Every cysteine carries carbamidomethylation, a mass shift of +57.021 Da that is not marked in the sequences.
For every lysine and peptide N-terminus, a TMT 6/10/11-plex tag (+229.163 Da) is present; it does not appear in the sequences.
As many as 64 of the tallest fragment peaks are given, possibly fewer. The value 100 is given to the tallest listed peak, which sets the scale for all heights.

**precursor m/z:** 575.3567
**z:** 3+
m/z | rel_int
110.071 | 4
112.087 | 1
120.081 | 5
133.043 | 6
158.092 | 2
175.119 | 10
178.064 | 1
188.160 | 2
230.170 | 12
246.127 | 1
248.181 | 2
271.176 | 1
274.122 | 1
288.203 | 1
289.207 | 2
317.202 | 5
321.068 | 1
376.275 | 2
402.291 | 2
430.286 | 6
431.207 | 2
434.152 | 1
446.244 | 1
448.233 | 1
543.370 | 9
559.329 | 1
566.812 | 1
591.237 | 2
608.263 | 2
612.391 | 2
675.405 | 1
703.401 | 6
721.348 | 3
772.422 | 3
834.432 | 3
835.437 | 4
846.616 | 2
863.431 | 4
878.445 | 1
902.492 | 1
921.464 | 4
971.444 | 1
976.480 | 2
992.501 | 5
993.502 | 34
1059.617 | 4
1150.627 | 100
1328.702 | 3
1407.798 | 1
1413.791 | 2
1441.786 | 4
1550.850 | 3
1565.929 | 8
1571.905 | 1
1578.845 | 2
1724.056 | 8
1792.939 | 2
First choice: SLEGM(+15.99)KKAR as its M+1 isotope
How sure: long shot
Lower-ranked matches: AGYIEDLKK (long shot)
More than one sequence is compatible with the scan.
Precursor neutral mass: 1723.048 Da (M+1 peak)
Explained peaks, assuming the first:
- 175.119: y(1)
- 317.202: b(1)
- 430.286: b(2)
- 559.329: b(3)
- 158.092: y(1)-NH3
- 289.207: a(1)
- 402.291: a(2)
- 112.087: immonium R-NH3
- 230.170: intact tag

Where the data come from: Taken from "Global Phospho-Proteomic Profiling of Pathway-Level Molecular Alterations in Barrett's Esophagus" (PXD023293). The sample material stems from Homo sapiens. The sample: material: esophageal biopsy; multiplexed: Barrett's esophagus, paired adjacent normal and non-Barrett's control biopsies. For digestion, trypsin was used. Run on Q Exactive HF-X. The software merged each recognised isotope cluster into one peak at charge 1.